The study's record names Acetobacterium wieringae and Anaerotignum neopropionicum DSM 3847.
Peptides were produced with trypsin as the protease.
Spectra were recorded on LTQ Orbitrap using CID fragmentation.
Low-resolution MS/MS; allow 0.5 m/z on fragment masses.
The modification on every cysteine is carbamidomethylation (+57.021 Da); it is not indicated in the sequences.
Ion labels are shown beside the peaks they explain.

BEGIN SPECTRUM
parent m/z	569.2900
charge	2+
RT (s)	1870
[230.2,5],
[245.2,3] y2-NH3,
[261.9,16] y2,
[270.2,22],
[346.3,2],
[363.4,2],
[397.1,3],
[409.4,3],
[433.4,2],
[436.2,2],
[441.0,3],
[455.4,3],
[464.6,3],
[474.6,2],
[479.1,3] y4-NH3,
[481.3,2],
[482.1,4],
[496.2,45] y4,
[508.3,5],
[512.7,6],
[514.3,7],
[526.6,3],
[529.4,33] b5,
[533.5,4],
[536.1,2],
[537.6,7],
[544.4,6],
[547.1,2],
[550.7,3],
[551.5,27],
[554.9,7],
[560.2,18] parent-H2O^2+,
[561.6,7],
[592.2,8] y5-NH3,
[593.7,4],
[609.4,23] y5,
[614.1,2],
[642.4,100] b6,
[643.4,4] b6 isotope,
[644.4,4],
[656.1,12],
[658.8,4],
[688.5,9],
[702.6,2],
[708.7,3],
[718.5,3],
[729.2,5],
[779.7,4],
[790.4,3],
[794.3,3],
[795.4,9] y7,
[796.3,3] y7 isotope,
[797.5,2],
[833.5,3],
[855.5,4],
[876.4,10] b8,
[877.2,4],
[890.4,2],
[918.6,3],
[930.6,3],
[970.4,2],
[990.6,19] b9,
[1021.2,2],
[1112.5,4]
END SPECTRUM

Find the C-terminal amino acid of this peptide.
Glutamate [E].

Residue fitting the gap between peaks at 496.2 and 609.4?
Observed 113.2, residue mass 113.1, matched to leucine or isoleucine (L/I).

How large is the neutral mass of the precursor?
Evaluating 2 × (m/z − 1.00728) gives 1136.565 Da.

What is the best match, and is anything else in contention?
KDVSVISFNE
Probability correct: 90%
Runners-up: none

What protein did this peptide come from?
Large ribosomal subunit protein bL32 (rpmF, A0A5D0WVX2, Acetobacterium wieringae), residues 50 to 59.

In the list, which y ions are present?
y2, y4, y5 and y7.

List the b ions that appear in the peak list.
b5, b6, b8 and b9.

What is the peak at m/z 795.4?
At m/z 795.4 the ion is y7, which denotes the last 7 residues (SVISFNE), charge 1+.